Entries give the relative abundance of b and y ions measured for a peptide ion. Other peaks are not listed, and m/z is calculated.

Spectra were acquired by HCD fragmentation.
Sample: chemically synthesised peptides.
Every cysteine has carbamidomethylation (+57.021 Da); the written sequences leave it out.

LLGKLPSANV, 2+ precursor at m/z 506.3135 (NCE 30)
118.086  130 "y(1)"
227.175  350 "b(2)"
232.129  170 "y(2)"
303.166  20 "y(3)"
390.753  10 "b(8)(2+)"
412.292  90 "b(4)"
447.774  20 "b(9)(2+)"
449.771  30 "y(9)(2+)"
487.251  470 "y(5)"
525.376  170 "b(5)"
600.335  100 "y(6)"
709.461  20 "b(7)"
728.430  30 "y(7)"
780.498  240 "b(8)"
785.452  999 "y(8)"
894.541  100 "b(9)"
898.536  240 "y(9)"

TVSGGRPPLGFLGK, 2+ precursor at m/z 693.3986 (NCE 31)
147.113  250 "y(1)"
201.123  490 "b(2)"
204.134  799 "y(2)"
288.155  70 "b(3)"
317.218  320 "y(3)"
461.759  10 "b(10)(2+)"
464.287  60 "y(4)"
521.308  170 "y(5)"
535.293  40 "b(11)(2+)"
549.825  90 "y(11)(2+)"
558.299  280 "b(6)"
591.835  10 "b(12)(2+)"
593.341  739 "y(12)(2+)"
642.875  180 "y(13)(2+)"
655.352  20 "b(7)"
731.445  30 "y(7)"
828.498  280 "y(8)"
922.510  160 "b(10)"
1069.579  400 "b(11)"
1098.642  150 "y(11)"
1182.663  360 "b(12)"
1185.674  999 "y(12)"
1239.684  170 "b(13)"
1284.742  20 "y(13)"

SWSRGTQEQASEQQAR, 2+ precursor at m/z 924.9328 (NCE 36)
175.119  999 "y(1)"
246.156  156 "y(2)"
274.119  818 "b(2)"
374.215  234 "y(3)"
502.273  895 "y(4)"
517.252  428 "b(4)"
718.348  532 "y(6)"
789.385  700 "y(7)"
917.444  623 "y(8)"
932.422  623 "b(8)"
1046.486  493 "y(9)"
1060.481  272 "b(9)"
1131.518  246 "b(10)"
1174.545  454 "y(10)"
1275.592  156 "y(11)"
1332.614  869 "y(12)"

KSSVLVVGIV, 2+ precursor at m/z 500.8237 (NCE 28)
118.086  280 "y(1)"
231.170  190 "y(2)"
288.192  80 "y(3)"
307.697  10 "b(6)(2+)"
357.231  80 "b(7)(2+)"
385.742  140 "b(8)(2+)"
387.260  60 "y(4)"
402.235  30 "b(4)"
515.319  90 "b(5)"
614.387  330 "b(6)"
713.456  260 "b(7)"
770.477  999 "b(8)"
785.513  20 "y(8)"
883.561  360 "b(9)"

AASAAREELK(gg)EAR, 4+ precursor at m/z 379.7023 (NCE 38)
143.081  350 "b(2)"
175.119  579 "y(1)"
230.114  40 "b(3)"
246.156  999 "y(2)"
372.188  20 "b(5)"
375.199  759 "y(3)"
482.255  10 "y(12)(3+)"
571.302  140 "b(10)(2+)"
572.807  40 "y(8)(2+)"
608.326  290 "y(9)(2+)"
617.337  240 "y(4)"
635.823  60 "b(11)(2+)"
643.844  330 "y(10)(2+)"
671.341  30 "b(12)(2+)"
687.360  350 "y(11)(2+)"
730.421  120 "y(5)"
786.374  20 "b(8)"
859.463  60 "y(6)"
988.506  100 "y(7)"

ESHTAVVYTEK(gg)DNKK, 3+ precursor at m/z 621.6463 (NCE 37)
147.113  370 "y(1)"
275.208  210 "y(2)"
354.141  200 "b(3)"
389.251  370 "y(3)"
455.188  300 "b(4)"
488.757  190 "y(7)(2+)"
504.278  400 "y(4)"
526.226  509 "b(5)"
625.294  999 "b(6)"
724.362  400 "b(7)"
746.416  559 "y(5)"
875.458  350 "y(6)"
976.506  709 "y(7)"
1139.569  519 "y(8)"